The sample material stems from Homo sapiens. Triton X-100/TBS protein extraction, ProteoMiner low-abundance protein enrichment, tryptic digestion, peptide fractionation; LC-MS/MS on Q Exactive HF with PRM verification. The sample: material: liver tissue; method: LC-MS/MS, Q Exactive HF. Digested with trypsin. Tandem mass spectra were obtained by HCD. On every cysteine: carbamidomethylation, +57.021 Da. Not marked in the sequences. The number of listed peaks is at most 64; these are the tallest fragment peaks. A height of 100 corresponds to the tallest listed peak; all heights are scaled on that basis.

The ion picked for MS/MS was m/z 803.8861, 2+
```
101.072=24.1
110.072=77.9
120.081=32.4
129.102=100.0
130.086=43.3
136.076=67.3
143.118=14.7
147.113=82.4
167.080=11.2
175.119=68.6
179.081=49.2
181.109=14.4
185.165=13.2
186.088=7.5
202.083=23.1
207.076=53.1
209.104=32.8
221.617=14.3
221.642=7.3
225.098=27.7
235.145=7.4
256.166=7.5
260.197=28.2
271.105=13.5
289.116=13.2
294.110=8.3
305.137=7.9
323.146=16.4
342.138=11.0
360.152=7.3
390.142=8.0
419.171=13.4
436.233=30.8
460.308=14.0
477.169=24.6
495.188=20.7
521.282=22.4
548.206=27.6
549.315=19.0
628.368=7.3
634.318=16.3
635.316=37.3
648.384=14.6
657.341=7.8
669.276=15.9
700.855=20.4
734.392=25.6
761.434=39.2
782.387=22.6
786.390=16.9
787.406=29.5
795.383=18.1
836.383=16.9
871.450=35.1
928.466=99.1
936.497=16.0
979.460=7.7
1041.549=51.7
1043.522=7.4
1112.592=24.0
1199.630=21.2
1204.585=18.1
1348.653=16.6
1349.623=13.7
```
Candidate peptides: {"[Carbamyl]-YSNSALGHVNCTIK": "99%"}
Modifications: carbamylation on the N-terminus
Molecular formula: C67H107N21O23S
Precursor error: +0.4 ppm
Matched intensity: 63%
Protein: Reticulon-4 (RTN4, Q9NQC3)
Position in protein: 1091-1104
Organism: Homo sapiens
Measured neutral mass: 1605.758 Da
Peaks accounted for:
```
101.072=24.1 [none]
110.072=77.9 [immonium H]
120.081=32.4 [none]
129.102=100.0 [y1-H2O]
130.086=43.3 [y1-NH3]
136.076=67.3 [immonium Y]
143.118=14.7 [none]
147.113=82.4 [y1]
167.080=11.2 [none]
175.119=68.6 [none]
179.081=49.2 [a1]
181.109=14.4 [none]
185.165=13.2 [none]
186.088=7.5 [none]
202.083=23.1 [int SN]
207.076=53.1 [b1]
209.104=32.8 [none]
221.617=14.3 [none]
221.642=7.3 [none]
225.098=27.7 [none]
235.145=7.4 [none]
256.166=7.5 [none]
260.197=28.2 [y2]
271.105=13.5 [int SNS-H2O]
289.116=13.2 [int SNS]
294.110=8.3 [b2]
305.137=7.9 [none]
323.146=16.4 [none]
342.138=11.0 [none]
360.152=7.3 [int SNSA]
390.142=8.0 [b3-H2O]
419.171=13.4 [none]
436.233=30.8 [y7++]
460.308=14.0 [none]
477.169=24.6 [b4-H2O]
495.188=20.7 [b4]
521.282=22.4 [y4]
548.206=27.6 [b5-H2O]
549.315=19.0 [none]
628.368=7.3 [none]
634.318=16.3 [none]
635.316=37.3 [y5]
648.384=14.6 [none]
657.341=7.8 [y12++]
669.276=15.9 [none]
700.855=20.4 [y13++]
734.392=25.6 [y6]
761.434=39.2 [none]
782.387=22.6 [none]
786.390=16.9 [none]
787.406=29.5 [none]
795.383=18.1 [p-NH3++]
836.383=16.9 [none]
871.450=35.1 [y7]
928.466=99.1 [y8]
936.497=16.0 [none]
979.460=7.7 [none]
1041.549=51.7 [y9]
1043.522=7.4 [none]
1112.592=24.0 [y10]
1199.630=21.2 [y11]
1204.585=18.1 [none]
1348.653=16.6 [none]
1349.623=13.7 [none]
```